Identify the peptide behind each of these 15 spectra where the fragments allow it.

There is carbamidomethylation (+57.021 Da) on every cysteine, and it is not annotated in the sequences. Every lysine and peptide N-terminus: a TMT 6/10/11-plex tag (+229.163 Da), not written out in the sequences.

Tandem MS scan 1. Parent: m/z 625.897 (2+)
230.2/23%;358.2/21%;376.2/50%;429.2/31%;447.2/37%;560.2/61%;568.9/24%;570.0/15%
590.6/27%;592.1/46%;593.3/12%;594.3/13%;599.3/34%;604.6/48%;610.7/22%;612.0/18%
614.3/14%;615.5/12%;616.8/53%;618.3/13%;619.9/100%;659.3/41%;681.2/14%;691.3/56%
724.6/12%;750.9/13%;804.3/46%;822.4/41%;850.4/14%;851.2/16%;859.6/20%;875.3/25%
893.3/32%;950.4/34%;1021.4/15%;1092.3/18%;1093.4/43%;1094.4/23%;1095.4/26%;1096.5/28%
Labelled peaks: 376.2 [y1 +K], 447.2 [y2 +A], 560.2 [y3 +L], 659.3 [y4 +V], 822.4 [y5 +Y], 893.3 [y6 +A], 950.4 [y7 +G], 358.2 [b2 +AG], 592.1 [b4 +AY], 691.3 [b5 +V], 804.3 [b6 +L], 875.3 [b7 +A], 429.2 [b3 or y2-H2O], 616.8 [precursor-H2O²⁺], 593.3 [b4 13C]
ID: AGAYVLAK
Probability correct: 99%
Other candidates: -
Intensity explained: 49%

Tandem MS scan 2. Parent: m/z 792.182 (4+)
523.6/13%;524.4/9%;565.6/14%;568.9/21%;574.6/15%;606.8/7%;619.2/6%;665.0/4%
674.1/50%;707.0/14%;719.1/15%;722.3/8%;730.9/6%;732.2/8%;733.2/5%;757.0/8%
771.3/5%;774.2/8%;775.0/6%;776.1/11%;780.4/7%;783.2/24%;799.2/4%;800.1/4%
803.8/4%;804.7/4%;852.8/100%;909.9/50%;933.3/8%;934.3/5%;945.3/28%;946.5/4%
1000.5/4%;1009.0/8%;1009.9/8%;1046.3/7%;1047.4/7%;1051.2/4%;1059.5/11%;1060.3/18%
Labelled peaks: 803.8 [y12²⁺], 852.8 [y13²⁺ +P], 909.9 [y14²⁺ +N], 1009.0 [y16²⁺ +QA], 619.2 [b3 +EIF], 732.2 [b4 +I], 933.3 [b6 +SN], 1046.3 [b7 +I], 523.6 [b7²⁺], 945.3 [y6-H2O or y15²⁺], 1059.5 [y17²⁺ or y7-NH3], 733.2 [b4 13C], 934.3 [b6 13C]
ID: EIFISNITQANPGIVTCLESHPHK with an M+2 precursor
Probability correct: 90%
Other candidates: -
Intensity explained: 47%

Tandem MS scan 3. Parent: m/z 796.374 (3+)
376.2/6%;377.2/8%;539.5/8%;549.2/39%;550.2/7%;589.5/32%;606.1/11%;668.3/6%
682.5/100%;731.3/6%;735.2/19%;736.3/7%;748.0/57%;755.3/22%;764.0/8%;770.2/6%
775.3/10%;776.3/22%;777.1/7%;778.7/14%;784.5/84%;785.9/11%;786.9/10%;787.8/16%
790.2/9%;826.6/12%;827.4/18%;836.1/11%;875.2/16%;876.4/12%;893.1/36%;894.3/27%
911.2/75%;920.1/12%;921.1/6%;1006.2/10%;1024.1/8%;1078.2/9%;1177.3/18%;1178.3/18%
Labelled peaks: 377.2 [y3 +TTR], 549.2 [y5 +N[+0.9840]G], 735.2 [y6 +W], 836.1 [y7 +T], 893.1 [y8 +G], 1024.1 [y9 +M], 606.1 [y10²⁺ +W], 1078.2 [b8], 539.5 [b8²⁺], 1177.3 [b9 +V], 589.5 [b9²⁺], 682.5 [b10²⁺ +W], 776.3 [b12²⁺ +MG], 826.6 [b13²⁺ +T], 920.1 [b14²⁺ +W], 748.0 [y13²⁺ or b11²⁺], 875.2 [b6-NH3 or y8-H2O], 1006.2 [b16²⁺ or y9-H2O], 790.2 [precursor-H2O³⁺], 550.2 [y5 13C], 736.3 [y6 13C]
ID: LGQGCFGEVWMGTWN[+0.9840]GTTR
Probability correct: 90%
Other candidates: -
Intensity explained: 55%

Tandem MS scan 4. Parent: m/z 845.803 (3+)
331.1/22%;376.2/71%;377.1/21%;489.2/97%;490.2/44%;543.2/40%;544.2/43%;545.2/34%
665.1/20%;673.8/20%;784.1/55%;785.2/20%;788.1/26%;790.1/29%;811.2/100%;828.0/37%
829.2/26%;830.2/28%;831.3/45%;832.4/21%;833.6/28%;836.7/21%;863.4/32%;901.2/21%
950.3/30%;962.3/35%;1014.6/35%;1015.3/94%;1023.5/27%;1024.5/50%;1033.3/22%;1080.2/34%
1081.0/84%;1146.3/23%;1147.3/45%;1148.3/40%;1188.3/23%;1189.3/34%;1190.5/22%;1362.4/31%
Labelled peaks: 376.2 [y1 +K], 489.2 [y2 +L], 790.1 [y5 +ATE], 950.3 [y6 +C], 673.8 [y10²⁺], 788.1 [y12²⁺ +DL], 331.1 [b1 +T], 1188.3 [b9], 1023.5 [b17²⁺], 1080.2 [b18²⁺ +L], 784.1 [b13-H2O²⁺], 1014.6 [b17-H2O²⁺], 665.1 [y10-H2O²⁺ or y10-NH3²⁺], 377.1 [y1 13C]
ID: TPGLFSQDLPLSVCATELK with an M+1 precursor
Probability correct: 85%
Other candidates: something unlisted 15%
Intensity explained: 33%

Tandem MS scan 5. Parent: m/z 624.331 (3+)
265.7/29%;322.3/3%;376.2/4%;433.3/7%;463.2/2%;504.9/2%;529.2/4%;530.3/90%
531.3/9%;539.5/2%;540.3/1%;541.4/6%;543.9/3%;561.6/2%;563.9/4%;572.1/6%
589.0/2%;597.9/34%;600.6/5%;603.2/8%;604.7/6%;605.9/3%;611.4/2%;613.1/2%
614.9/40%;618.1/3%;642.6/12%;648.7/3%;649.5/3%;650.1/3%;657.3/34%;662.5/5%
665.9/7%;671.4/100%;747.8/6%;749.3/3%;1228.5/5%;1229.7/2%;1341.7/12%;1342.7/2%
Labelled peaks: 376.2 [y1 +K], 433.3 [y2 +G], 530.3 [y3 +P], 265.7 [y3²⁺], 322.3 [y4²⁺ +I], 749.3 [b5], 541.4 [b7²⁺ +NW[+31.9898]], 1228.5 [b8 +M[+15.9949]], 614.9 [b8²⁺], 1341.7 [b9 +I], 671.4 [b9²⁺], 662.5 [b9-H2O²⁺], 531.3 [y3 13C], 1229.7 [b8 13C], 1342.7 [b9 13C]
ID: YGDLANW[+31.9898]M[+15.9949]IPGK
Probability correct: 90%
Other candidates: -
Intensity explained: 67%

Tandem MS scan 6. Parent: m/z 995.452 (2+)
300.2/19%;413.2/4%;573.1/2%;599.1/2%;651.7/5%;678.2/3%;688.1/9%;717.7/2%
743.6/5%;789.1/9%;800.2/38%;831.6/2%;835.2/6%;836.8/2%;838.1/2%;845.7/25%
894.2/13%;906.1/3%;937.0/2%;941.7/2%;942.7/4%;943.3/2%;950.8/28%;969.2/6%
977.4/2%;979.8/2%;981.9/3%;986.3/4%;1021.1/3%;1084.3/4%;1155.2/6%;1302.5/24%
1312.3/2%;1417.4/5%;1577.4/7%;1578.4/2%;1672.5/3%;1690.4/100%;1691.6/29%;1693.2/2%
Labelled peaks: 300.2 [y3 +PLA], 413.2 [y4 +L], 573.1 [y5 +C], 688.1 [y6 +D], 835.2 [y7 +F], 906.1 [y8 +A], 1021.1 [y9 +D], 1312.3 [y11 +CM], 678.2 [b4], 838.1 [b5 +C], 969.2 [b6 +M], 1084.3 [b7 +D], 1155.2 [b8 +A], 1302.5 [b9 +F], 1417.4 [b10 +D], 1577.4 [b11 +C], 1690.4 [b12 +L], 1672.5 [b12-H2O], 986.3 [precursor-H2O²⁺], 1578.4 [b11 13C], 1691.6 [b12 13C]
ID: VYDACMDAFDCLPLA
Probability correct: 99%
Other candidates: -
Intensity explained: 61%

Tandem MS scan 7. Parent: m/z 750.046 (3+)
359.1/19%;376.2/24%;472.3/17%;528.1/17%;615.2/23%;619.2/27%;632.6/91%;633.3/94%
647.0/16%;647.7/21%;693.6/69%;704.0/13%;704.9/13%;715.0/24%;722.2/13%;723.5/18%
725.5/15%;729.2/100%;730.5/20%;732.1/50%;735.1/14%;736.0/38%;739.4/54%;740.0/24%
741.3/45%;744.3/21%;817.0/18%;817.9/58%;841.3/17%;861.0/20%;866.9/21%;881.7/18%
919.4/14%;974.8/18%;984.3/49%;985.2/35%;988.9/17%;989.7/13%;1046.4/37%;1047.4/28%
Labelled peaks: 615.2 [y5], 744.3 [y6 +E], 841.3 [y7 +P], 633.3 [y11²⁺], 861.0 [y15²⁺], 974.8 [y17²⁺ +NI], 528.1 [b3 +ANI], 984.3 [b7], 647.7 [b10²⁺ +TGE[+21.9819]], 866.9 [b14²⁺], 988.9 [b16²⁺ +PF], 985.2 [b7 13C]
ID: ANIPIMDTGENPEVPFPR plus a sodium ion in place of a proton (+21.982 Da), site not determined
Probability correct: 40%
Other candidates: something unlisted 60%

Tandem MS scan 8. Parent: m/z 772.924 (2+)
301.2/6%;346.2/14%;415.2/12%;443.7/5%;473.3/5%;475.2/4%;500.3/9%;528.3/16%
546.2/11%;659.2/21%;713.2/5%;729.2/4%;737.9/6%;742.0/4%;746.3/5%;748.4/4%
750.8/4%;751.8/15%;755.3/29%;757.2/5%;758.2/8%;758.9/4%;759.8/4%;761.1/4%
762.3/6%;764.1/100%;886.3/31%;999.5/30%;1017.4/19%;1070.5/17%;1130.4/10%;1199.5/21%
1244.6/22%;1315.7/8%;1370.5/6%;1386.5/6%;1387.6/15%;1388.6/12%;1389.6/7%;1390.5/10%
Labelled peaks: 346.2 [y3 +NGR], 475.2 [y4 +E], 546.2 [y5 +A], 886.3 [y8 +NLL], 443.7 [y8²⁺], 1017.4 [y9 +M], 1130.4 [y10 +L], 1244.6 [y11 +N], 301.2 [b1 +A], 415.2 [b2 +N], 528.3 [b3 +L], 999.5 [b7], 1070.5 [b8 +A], 1199.5 [b9 +E], 1370.5 [b11 +NG], 500.3 [a3 or y9-H2O²⁺], 659.2 [b4 or y6], 755.3 [b5-H2O or y7-NH3], 764.1 [precursor-H2O²⁺]
ID: ANLMNLLAENGR
Probability correct: 99%
Other candidates: -
Intensity explained: 73%

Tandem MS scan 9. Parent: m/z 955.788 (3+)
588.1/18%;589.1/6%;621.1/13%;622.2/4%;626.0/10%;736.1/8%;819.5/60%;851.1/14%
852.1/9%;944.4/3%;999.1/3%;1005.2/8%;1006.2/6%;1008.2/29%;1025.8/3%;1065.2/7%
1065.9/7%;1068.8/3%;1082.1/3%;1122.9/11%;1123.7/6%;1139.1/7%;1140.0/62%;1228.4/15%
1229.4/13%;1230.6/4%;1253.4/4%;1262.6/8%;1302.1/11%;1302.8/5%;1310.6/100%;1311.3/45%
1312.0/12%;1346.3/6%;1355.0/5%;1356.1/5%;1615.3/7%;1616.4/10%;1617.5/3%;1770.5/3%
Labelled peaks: 588.1 [y5], 1228.4 [y12], 1008.2 [y18²⁺], 1065.2 [y19²⁺ +D], 1122.9 [y20²⁺ +D], 621.1 [b3 +IYD], 736.1 [b4 +D], 851.1 [b5 +D], 819.5 [b11²⁺], 1140.0 [b18²⁺], 1310.6 [b21²⁺ +NID], 1302.1 [b21-NH3²⁺ or b21-H2O²⁺], 589.1 [y5 13C], 622.2 [b3 13C], 852.1 [b5 13C], 1229.4 [y12 13C]
ID: IYDDDFFQNLDGVANALDNIDAR + a sodium ion in place of a proton (+21.982 Da) (site open)
Probability correct: 40%
Other candidates: something unlisted 60%

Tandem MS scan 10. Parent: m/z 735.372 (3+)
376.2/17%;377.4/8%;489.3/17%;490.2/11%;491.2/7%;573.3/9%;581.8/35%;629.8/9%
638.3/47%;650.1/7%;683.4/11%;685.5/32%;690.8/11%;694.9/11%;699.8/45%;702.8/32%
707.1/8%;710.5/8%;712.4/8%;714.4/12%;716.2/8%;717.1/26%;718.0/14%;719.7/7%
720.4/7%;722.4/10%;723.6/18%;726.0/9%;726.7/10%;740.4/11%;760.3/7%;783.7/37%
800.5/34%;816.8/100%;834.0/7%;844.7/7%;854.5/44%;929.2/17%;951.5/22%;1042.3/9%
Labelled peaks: 685.5 [y6], 800.5 [y7 +D], 699.8 [y12²⁺], 581.8 [b8²⁺], 638.3 [b9²⁺ +L], 702.8 [b10²⁺ +E], 760.3 [b11²⁺ +D], 951.5 [b15²⁺]
ID: W[+31.9898]ASSLENLLEDPEGVQR
Probability correct: 35%
Other candidates: something unlisted 65%

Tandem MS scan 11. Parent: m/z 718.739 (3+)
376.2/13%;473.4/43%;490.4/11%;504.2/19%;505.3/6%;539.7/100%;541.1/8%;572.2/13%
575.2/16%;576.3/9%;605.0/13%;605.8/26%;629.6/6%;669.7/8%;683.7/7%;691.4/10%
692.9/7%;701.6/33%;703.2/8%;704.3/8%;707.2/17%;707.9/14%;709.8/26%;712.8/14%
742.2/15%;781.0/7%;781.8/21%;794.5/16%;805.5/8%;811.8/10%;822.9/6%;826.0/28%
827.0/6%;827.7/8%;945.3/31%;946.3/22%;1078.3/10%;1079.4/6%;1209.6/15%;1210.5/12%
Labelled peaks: 376.2 [y1 +K], 504.2 [y2 +Q], 575.2 [y3 +A], 945.3 [y6 +PSW], 473.4 [y6²⁺], 701.6 [y10²⁺], 490.4 [b7²⁺], 539.7 [b8²⁺ +V], 1209.6 [b9 +M], 605.8 [b9²⁺], 826.0 [b13²⁺], 712.8 [precursor-H2O³⁺], 505.3 [y2 13C], 946.3 [y6 13C], 1210.5 [b9 13C]
ID: IVVPDPEVMPSWAQK
Probability correct: 99%
Other candidates: -
Intensity explained: 59%

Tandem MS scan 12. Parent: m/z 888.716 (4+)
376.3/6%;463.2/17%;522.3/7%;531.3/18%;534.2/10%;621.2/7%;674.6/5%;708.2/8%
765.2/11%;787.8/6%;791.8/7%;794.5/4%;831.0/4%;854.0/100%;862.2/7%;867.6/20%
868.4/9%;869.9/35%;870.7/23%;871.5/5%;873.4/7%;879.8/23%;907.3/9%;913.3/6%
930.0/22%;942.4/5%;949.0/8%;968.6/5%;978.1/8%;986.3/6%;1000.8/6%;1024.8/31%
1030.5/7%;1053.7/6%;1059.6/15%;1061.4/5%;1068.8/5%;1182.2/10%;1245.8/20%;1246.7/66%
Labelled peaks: 376.3 [y1 +K], 463.2 [y2 +S], 534.2 [y3 +A], 621.2 [y4 +S], 765.2 [y6 +GS], 1061.4 [y9 +PQA], 531.3 [y9²⁺], 794.5 [y14²⁺], 907.3 [y16²⁺ +PE], 942.4 [b6], 869.9 [b13²⁺], 1068.8 [b17²⁺], 1182.2 [b19²⁺ +PE], 1245.8 [b20²⁺ +Q]
ID: LQVMIQPSEDIVRPEN[+0.9840]GPEQPQAGSSASK
Probability correct: 75%
Other candidates: something unlisted 25%

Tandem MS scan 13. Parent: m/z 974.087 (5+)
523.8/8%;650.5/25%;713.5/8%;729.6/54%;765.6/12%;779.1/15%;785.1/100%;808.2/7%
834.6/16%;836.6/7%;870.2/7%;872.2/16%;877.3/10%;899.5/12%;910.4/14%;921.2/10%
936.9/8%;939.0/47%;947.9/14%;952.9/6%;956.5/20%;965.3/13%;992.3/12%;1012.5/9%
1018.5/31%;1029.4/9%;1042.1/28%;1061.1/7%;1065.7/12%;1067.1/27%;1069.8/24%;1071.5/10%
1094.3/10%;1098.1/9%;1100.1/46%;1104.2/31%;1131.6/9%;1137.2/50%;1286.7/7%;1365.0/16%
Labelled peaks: 650.5 [y7²⁺], 785.1 [y10²⁺ +PGD], 834.6 [y11²⁺ +V], 1069.8 [y15²⁺], 870.2 [y19³⁺], 899.5 [y20³⁺ +S], 1018.5 [y23³⁺ +ENN], 1042.1 [y24³⁺ +A], 1065.7 [y25³⁺ +A], 1104.2 [y26³⁺ +D], 1137.2 [y27³⁺ +V], 729.6 [b11²⁺], 779.1 [b12²⁺ +V], 836.6 [b13²⁺ +D], 1286.7 [b22²⁺], 1365.0 [b23²⁺ +R]
ID: EIAEQADEDNIVDAAENNSGEQRPMEIVPGDPENKEPK with an M+1 precursor
Probability correct: 85%
Other candidates: something unlisted 15%
Intensity explained: 56%

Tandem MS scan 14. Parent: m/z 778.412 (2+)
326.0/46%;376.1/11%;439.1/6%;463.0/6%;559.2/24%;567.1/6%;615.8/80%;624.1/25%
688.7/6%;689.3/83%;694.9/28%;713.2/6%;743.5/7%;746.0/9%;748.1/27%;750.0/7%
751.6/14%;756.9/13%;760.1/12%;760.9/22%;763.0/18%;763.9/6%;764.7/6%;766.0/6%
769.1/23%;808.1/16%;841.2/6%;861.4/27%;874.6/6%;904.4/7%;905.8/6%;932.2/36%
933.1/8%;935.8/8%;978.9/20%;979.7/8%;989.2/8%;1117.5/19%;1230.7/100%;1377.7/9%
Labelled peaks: 326.0 [y2 +FC], 439.1 [y3 +I], 567.1 [y5 +GA], 624.1 [y6 +G], 694.9 [y7 +A], 808.1 [y8 +L], 748.1 [b5], 861.4 [b6 +L], 932.2 [b7 +A], 989.2 [b8 +G], 1117.5 [b10 +GA], 1230.7 [b11 +I], 1377.7 [b12 +F], 904.4 [a7], 769.1 [precursor-H2O²⁺], 933.1 [b7 13C]
ID: YGNAILAGGAIFC
Probability correct: 99%
Other candidates: -
Intensity explained: 50%

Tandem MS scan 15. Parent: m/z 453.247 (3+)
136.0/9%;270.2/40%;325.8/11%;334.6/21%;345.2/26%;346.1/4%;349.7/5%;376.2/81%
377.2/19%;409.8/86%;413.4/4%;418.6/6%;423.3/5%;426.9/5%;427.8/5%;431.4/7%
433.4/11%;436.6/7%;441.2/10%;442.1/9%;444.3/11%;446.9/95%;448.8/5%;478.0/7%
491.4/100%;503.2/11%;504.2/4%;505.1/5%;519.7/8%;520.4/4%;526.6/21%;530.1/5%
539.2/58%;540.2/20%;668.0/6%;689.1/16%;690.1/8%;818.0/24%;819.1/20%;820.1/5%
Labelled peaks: 376.2 [y1 +K], 539.2 [y2 +Y], 270.2 [y2²⁺], 334.6 [y3²⁺ +E], 427.8 [y5²⁺ +GE], 503.2 [b3 +AAM], 689.1 [b5 +GE], 345.2 [b5²⁺], 818.0 [b6 +E], 409.8 [b6²⁺], 491.4 [b7²⁺ +Y], 519.7 [y7-H2O²⁺], 446.9 [precursor-H2O³⁺], 136.0 [imm. Y], 377.2 [y1 13C], 504.2 [b3 13C], 540.2 [y2 13C], 690.1 [b5 13C]
ID: AAMGEEYK with an M+1 precursor
Probability correct: 95%
Other candidates: -
Intensity explained: 79%

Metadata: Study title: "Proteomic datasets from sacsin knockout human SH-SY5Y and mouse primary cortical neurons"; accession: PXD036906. Species of origin: Mus musculus. The study asks how loss of sacsin, the protein mutated in the inherited cerebellar ataxia ARSACS, causes cellular deficits. Sacsin knockout and wild type human SH-SY5Y cells and mouse primary cortical neurons were profiled by proteome, phosphoproteome, kinome and surfaceome analyses. The single run here is a TMT-multiplexed primary neuron proteome search result that combines both genotypes. Enzyme used for proteolysis: trypsin. Fragmentation was done with CID. The fragment scans are low resolution (about ±0.5 m/z).